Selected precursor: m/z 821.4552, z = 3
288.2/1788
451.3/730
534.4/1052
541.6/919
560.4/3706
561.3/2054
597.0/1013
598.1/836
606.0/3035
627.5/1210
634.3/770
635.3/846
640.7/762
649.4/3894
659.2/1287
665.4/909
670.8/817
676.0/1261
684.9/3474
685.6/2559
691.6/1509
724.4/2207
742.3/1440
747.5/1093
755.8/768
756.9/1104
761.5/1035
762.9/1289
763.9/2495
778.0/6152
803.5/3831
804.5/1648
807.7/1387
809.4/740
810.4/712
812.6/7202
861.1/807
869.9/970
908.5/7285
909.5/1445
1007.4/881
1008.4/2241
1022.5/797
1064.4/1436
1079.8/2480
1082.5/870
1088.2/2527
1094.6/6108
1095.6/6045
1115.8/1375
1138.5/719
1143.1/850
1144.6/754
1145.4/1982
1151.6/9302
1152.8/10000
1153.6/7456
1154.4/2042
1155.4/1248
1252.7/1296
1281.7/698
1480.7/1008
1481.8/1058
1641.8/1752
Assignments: 288.2 (y2), 541.6 (b4²⁺), 606.0 (b5²⁺), 627.5 (y5), 649.4 (b3 or b6²⁺), 684.9 (b7²⁺), 691.6 (y12²⁺), 724.4 (y6), 778.0 (b8²⁺), 803.5 (y7-H2O), 812.6 (b9-H2O²⁺), 861.1 (b10-H2O²⁺), 869.9 (b10²⁺), 908.5 (y8), 909.5 (y8 isotope), 1022.5 (y15²⁺), 1088.2 (b14²⁺), 1094.6 (y9), 1144.6 (b15²⁺), 1252.7 (y11), 1641.8 (b9)
Peptide: [+304.2071]-NTEK[+304.2071]ESAWSPPPIEIR
Reliability: almost certain, 99%
Precursor mass error: -1.0 ppm
Share of listed intensity explained: 41%
Bonds covered: 10 of 15
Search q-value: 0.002
Protein match: Protein ELYS (AHCTF1, Q8WYP5)
Protein's organism: Homo sapiens
Order not fixed by the main ion series: T2-K4, S6-A7, P12-E14

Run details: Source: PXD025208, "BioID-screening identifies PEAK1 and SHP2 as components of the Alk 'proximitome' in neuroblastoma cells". The sample is from Homo sapiens. Streptavidin pull-down of biotinylated proteins, on-bead LysC/trypsin digestion, TMTpro 16-plex labelling, high-pH reversed-phase fractionation into 5 fractions; nanoLC C18 on Orbitrap Fusion Lumos, SPS-MS3 reporter quantitation. Conditions of this sample: strain: neuroblastoma cell line expressing inducible ALK-BirA*; material: cells; extract: streptavidin pull-down of biotinylated proteins. The protease here was trypsin. MS2 spectra: CID, acquired on Orbitrap Fusion Lumos. Low-resolution MS/MS; allow 0.5 m/z on fragment masses.